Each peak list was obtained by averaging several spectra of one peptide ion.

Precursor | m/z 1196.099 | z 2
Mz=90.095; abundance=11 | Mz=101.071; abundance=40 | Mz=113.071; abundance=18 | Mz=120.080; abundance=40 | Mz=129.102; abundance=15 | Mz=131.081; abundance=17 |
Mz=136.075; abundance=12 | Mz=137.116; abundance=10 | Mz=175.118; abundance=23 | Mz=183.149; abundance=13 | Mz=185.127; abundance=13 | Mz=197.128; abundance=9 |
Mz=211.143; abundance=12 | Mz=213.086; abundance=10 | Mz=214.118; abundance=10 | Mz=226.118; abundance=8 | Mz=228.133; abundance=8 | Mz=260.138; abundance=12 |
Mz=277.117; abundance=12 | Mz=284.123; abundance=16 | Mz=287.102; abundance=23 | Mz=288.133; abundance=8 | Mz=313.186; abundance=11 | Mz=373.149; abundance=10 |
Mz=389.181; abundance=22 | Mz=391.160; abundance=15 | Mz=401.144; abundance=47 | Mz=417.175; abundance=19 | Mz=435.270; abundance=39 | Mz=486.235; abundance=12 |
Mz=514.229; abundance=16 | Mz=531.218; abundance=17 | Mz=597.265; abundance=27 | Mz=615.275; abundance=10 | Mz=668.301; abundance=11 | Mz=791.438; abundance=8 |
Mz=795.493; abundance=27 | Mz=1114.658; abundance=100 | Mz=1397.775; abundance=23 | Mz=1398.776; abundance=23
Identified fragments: y(1) 175.118, y(3) 435.270, y(7) 791.438, y(10) 1114.658, y(13) 1397.775, int PAD 284.123, int FEN-H2O 373.149, int FEN 391.160, imm F 120.080, y(13) iso1 1398.776
Putative peptide: (+100.02)-M(+15.99)FENITAAPADPILGLADLFR
ID confidence: 0.90
Could also be: none
Elemental formula: C108H167N25O34S; Calculated monoisotopic mass: 2390.1828 Da; Share of listed intensity explained: 38%; Order not shown by the fragments: M1-A8, P9-D11, P12-L14, G15-D18, L19-F20

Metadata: Source species: Escherichia coli. Fragmented by HCD.